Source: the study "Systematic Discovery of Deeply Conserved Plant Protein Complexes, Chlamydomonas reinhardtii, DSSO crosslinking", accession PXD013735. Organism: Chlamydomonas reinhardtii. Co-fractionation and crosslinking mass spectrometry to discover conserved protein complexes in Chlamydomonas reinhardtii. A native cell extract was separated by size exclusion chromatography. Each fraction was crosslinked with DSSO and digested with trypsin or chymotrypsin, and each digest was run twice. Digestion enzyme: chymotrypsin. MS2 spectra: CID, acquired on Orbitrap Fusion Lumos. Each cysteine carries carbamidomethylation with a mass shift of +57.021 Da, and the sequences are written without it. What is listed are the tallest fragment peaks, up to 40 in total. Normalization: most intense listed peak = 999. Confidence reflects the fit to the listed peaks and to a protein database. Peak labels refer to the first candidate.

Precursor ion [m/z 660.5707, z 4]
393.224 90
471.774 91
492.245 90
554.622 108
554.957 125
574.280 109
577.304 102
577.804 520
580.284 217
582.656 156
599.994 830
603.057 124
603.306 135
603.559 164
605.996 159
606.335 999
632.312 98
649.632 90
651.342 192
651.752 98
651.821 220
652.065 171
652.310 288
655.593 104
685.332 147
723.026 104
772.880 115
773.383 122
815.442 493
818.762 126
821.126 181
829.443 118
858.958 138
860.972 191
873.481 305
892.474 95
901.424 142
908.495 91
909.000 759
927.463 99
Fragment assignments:
y(13)(2+)	772.880
y(15)(3+)	580.284
y(18)(3+)	685.332
y(19)(3+)	723.026
y(21)(4+)	603.057
b(8)	901.424
y(21)(4+) isotope	603.306
y(21)(4+) 2nd isotope	603.559
y(13)(2+) isotope	773.383
Proposed peptides:
1. DDNKISIDGHTDISFTEDVAKRY 60%
2. something else 40%
Observed mass: 2638.254 Da